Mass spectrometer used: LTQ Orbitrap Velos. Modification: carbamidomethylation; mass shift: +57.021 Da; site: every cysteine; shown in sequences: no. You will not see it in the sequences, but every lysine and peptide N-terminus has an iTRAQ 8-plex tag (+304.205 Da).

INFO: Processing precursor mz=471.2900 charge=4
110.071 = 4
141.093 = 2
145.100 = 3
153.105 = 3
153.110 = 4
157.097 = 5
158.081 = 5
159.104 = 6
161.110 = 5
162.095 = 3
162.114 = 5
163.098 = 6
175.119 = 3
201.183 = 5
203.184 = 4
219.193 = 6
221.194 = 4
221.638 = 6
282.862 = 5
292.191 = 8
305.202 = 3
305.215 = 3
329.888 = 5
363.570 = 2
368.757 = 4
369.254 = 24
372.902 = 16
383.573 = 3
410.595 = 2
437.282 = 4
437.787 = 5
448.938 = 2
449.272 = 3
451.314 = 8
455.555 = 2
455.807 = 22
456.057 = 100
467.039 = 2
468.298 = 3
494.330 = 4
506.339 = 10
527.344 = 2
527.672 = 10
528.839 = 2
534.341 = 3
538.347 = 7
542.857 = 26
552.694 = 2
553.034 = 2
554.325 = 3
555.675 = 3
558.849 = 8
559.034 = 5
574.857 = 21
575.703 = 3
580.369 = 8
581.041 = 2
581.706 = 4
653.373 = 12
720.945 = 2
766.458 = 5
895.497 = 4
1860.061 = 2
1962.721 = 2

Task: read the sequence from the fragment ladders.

The precursor at m/z 471.2900 with charge 4+ has a neutral mass of 1881.131 Da.

y series, C-terminal residue first, counted from water plus a proton (19.018):
y1 451.314: +432.296 = K(+304.21)
y2 538.347: +87.033 = S
y3 653.373: +115.026 = D
y4 766.458: +113.085 = L/I
y5 895.497: +129.039 = E
From the final y ion to the whole peptide (MH+): 986.64 = a gap of unknown composition

The steps fix <986.64>ELDSK, where a mass stands for residues that they leave open. Read L as L or I.

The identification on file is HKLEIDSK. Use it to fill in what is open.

Gap 986.64 -> [iTRAQ8plex]-HK[iTRAQ8plex]L (986.649)
Calculated mass 1881.145 Da; observed 1881.131 Da.

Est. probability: 99%
Fragment matches: {"372.902": "b4 3+", "653.373": "y3", "558.849": "b4 2+", "451.314": "y1", "292.191": "b2 3+", "538.347": "y2", "221.638": "b1 2+", "437.787": "b2 2+", "766.458": "y4", "329.888": "b3 3+", "494.330": "b3 2+", "110.071": "H immonium", "895.497": "y5", "305.215": "whole tag", "449.272": "b6 3+ isotope", "467.039": "prec-NH3 4+", "720.945": "y7 2+", "410.595": "b5 3+", "448.938": "b6 3+"}